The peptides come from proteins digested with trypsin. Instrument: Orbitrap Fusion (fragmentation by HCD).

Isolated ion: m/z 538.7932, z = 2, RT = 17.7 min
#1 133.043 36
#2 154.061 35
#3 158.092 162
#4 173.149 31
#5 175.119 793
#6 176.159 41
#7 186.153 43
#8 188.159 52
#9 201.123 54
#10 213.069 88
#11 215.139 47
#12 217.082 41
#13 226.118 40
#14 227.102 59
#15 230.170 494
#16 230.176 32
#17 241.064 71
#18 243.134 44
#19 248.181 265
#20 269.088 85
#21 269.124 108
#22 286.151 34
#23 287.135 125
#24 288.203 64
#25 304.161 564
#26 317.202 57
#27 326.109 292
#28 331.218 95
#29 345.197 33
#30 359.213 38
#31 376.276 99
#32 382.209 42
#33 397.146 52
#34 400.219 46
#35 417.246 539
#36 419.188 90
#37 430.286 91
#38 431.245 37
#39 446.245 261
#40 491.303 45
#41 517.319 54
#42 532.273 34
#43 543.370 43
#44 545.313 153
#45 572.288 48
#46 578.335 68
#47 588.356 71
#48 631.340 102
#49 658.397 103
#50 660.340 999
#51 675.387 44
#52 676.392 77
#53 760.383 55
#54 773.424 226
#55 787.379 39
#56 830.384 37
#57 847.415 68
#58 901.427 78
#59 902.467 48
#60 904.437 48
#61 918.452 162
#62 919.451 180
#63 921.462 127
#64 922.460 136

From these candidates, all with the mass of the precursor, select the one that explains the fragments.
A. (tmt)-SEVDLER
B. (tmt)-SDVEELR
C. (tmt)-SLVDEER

A, (tmt)-SEVDLER. Matched fragment ions of the b and y series: 12 for A, 7 for B and 7 for C.

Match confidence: 99%
Fragment matches: 660.340 (b4); 175.119 (y1); 304.161 (y2); 417.246 (y3); 230.170 (cleaved tag); 446.245 (b2); 773.424 (b5); 158.092 (y1-NH3); 545.313 (b3); 287.135 (y2-NH3); 631.340 (y5); 317.202 (b1); 760.383 (y6); 517.319 (a3); 902.467 (b6); 215.139 (LE-CO internal); 400.219 (y3-NH3); 243.134 (LE internal); 532.273 (y4); 286.151 (y2-H2O)